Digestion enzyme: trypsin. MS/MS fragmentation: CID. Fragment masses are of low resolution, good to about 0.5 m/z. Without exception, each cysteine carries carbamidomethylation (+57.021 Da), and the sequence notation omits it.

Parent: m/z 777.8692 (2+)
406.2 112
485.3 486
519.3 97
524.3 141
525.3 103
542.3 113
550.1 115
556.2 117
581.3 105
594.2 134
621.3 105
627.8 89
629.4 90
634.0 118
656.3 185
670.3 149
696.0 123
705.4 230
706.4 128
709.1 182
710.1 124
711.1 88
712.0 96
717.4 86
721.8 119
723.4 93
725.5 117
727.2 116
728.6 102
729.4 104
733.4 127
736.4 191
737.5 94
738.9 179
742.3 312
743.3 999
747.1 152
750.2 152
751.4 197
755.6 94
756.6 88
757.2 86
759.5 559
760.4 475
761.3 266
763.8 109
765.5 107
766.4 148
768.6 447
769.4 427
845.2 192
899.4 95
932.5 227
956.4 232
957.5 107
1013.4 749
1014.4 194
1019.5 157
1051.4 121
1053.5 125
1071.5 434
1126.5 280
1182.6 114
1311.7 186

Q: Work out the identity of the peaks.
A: y5 at 550.1, y6 +A at 621.3, y8 +DY at 899.4, y9 +G at 956.4, y10 +G at 1013.4, y11 +L at 1126.5, y13(2+) +GA at 627.8, y14 +G at 1311.7, b7 at 542.3, b9 +GG at 656.3, y7-H2O at 766.4, b7-H2O at 524.3, b8-H2O at 581.3, prec-H2O(2+) at 768.6, y9 13C at 957.5, y10 13C at 1014.4

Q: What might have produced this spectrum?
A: GSVGGALGGDYANFGGR (confidence 99%)